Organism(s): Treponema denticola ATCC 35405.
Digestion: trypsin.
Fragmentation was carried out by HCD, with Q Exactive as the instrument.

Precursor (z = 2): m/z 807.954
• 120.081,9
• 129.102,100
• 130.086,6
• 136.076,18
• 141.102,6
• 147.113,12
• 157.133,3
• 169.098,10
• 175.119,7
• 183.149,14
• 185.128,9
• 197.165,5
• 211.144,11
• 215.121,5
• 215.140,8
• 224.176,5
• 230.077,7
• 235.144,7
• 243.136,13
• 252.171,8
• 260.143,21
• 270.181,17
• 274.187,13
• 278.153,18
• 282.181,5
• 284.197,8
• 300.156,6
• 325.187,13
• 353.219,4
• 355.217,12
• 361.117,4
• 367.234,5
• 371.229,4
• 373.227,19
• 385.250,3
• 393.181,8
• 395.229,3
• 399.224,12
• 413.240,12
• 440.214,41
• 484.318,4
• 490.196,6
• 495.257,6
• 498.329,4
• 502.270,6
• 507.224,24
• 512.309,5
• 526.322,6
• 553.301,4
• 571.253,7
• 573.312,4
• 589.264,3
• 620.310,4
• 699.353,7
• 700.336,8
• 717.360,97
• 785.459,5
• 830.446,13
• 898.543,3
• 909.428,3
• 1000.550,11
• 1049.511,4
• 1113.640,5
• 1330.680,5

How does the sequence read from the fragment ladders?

Charge 2+ and m/z 807.954 put the neutral mass of the precursor at 1613.893 Da.

y-ion ladder, read starting at the C-terminus, from H2O plus a proton (19.018):
y1 147.113: +128.095 = K
y2 278.153: +131.040 = M
y3 393.181: +115.028 = D
y4 507.224: +114.043 = N
y5 620.310: +113.086 = L/I
y6 717.360: +97.050 = P
y7 830.446: +113.086 = L/I
y9 1000.550: +170.104 = possibly A + V, or G + L/I (order not shown)
y10 1113.640: +113.090 = L/I
Beyond the last y ion, up to the whole peptide (MH+): 501.26 = a gap, not read here

b ladder from the N-terminus, baseline proton = 1.007:
b2 260.143: +259.136 = possibly K + M (order not shown)
b3 373.227: +113.084 = L/I
b4 502.270: +129.043 = E
b 785.459: +283.189 = a gap, not read here
b 898.543: +113.084 = L/I

Partial sequence: {259.136}LEL{170.104}LPLNDMK. Leu and Ile weigh the same, so both are written L.

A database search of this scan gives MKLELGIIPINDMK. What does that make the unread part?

- MK: calculated 259.135, observed 259.136
- GI: calculated 170.106, observed 170.104
Whole peptide: calculated 1613.888 Da, measured 1613.893.

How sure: confident
Peaks accounted for: {"y1-H2O": 129.10, "y6": 717.36, "internal-PIND": 440.21, "y4": 507.22, "b2": 260.14, "b3": 373.23, "y2": 278.15, "y7": 830.45, "internal-PIN": 325.19, "y1": 147.11, "internal-LELG": 413.24, "b3-H2O": 355.22, "y9": 1000.55, "y6-NH3": 700.34, "y3": 393.18, "internal-LGI": 284.20, "internal-PINDM": 571.25, "y6-H2O": 699.35, "y1-NH3": 130.09, "b4": 502.27, "y4-NH3": 490.20, "internal-ELG": 300.16, "y10": 1113.64, "b7": 785.46, "internal-KLE-H2O": 353.22, "y5": 620.31, "internal-KLE": 371.23, "internal-NDM": 361.12, "b8": 898.54}